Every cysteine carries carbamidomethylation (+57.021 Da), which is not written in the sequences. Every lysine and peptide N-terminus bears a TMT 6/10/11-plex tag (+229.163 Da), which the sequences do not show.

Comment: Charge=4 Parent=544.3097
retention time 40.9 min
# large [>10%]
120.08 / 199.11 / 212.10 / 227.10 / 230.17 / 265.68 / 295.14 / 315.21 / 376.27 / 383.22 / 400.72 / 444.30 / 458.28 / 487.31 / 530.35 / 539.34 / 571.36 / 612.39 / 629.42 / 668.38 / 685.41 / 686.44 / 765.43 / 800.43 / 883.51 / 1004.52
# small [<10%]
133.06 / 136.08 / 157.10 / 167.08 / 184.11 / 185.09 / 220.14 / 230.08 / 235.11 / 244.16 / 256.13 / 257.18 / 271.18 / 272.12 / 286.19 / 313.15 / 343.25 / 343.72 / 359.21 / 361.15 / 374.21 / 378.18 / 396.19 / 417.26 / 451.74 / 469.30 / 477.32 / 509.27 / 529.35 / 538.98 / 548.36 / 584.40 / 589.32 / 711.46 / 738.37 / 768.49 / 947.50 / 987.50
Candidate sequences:
* LTPAVGDPNTTIPEYK, almost certain
Precursor mass error: +2.8 ppm
Bond coverage: 10 of 15
Protein: Formate dehydrogenase-N subunit alpha (fdnG, A0ABX6NIA5)
Taxon: Oceanidesulfovibrio marinus
Observed mass: 2173.210 Da
Stretches of unproven order: P3-A4, P8-I12
Fragment annotation:
136.08: immonium Y
230.17: cleaved tag
272.12: VGD internal
295.14: PNT-18 internal
313.15: PNT internal
343.25: b1
374.21: y4-18^2
376.27: y1
383.22: y4^2
444.30: b2
539.34: y2
584.40: a4
589.32: y8-17^2
612.39: b4
668.38: y3
711.46: b5
765.43: y4
768.49: b6
883.51: b7

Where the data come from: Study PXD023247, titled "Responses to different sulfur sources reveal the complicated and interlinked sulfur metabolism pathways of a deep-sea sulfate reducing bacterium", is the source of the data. The biological material was derived from Oceanidesulfovibrio marinus. The enzyme used for digestion was trypsin. Mass spectrometer Q Exactive Plus, fragmentation HCD.